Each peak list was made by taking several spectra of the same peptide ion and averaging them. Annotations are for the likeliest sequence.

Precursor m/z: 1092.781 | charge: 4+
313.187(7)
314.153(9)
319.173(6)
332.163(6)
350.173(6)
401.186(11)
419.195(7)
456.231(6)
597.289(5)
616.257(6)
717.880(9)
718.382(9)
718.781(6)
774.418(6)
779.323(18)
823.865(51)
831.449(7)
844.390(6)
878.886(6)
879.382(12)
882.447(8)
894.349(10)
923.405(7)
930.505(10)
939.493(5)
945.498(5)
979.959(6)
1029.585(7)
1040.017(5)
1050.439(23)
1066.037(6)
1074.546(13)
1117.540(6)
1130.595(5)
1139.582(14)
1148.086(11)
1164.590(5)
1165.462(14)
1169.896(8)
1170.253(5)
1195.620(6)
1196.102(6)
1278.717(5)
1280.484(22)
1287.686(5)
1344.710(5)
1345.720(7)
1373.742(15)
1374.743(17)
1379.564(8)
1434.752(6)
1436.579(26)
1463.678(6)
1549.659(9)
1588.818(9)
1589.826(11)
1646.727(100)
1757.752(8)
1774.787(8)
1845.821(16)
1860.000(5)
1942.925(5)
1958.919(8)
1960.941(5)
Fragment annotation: 319.173 [y(3) +SGR] | 456.231 [y(4) +H] | 616.257 [y(5) +C(+57.02)] | 779.323 [y(6) +Y] | 894.349 [y(7) +D] | 1050.439 [y(9) +GV] | 1165.462 [y(10) +D] | 1280.484 [y(11) +D] | 1379.564 [y(12) +V] | 1436.579 [y(13) +G] | 718.781 [y(13)++] | 1549.659 [y(14) +L] | 1646.727 [y(15) +P] | 823.865 [y(15)++] | 1774.787 [y(16) +Q] | 1845.821 [y(17) +A] | 923.405 [y(17)++] | 1958.919 [y(18) +I] | 979.959 [y(18)++] | 332.163 [b(3) +LSM] | 419.195 [b(4) +S] | 1757.752 [y(16)-NH3] | 878.886 [y(16)-H2O++] | 879.382 [y(16)-NH3++] | 314.153 [b(3)-H2O] | 401.186 [b(4)-H2O] | 844.390 [b(8)-H2O] | 1960.941 [b(19)-H2O] | 313.187 [int(IAQ)] | 597.289 [int(PLGVDD)]
Proposed peptides:
#1 LSMSLNN(+0.98)TPLQGAHIN(+0.98)VVSGNFIIAQPLGVDDGVDYC(+57.02)HSGR (20%)
#2 LSMSLNN(+0.98)TPLQGAHINVVSGN(+0.98)FIIAQPLGVDDGVDYC(+57.02)HSGR (20%)
#3 LSMSLN(+0.98)NTPLQGAHIN(+0.98)VVSGNFIIAQPLGVDDGVDYC(+57.02)HSGR (15%)
#4 LSMSLN(+0.98)NTPLQGAHINVVSGN(+0.98)FIIAQPLGVDDGVDYC(+57.02)HSGR (15%)
Same sequence; the site is what is uncertain.

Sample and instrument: The sample analysed here came from Escherichia coli. The data were collected using HCD fragmentation.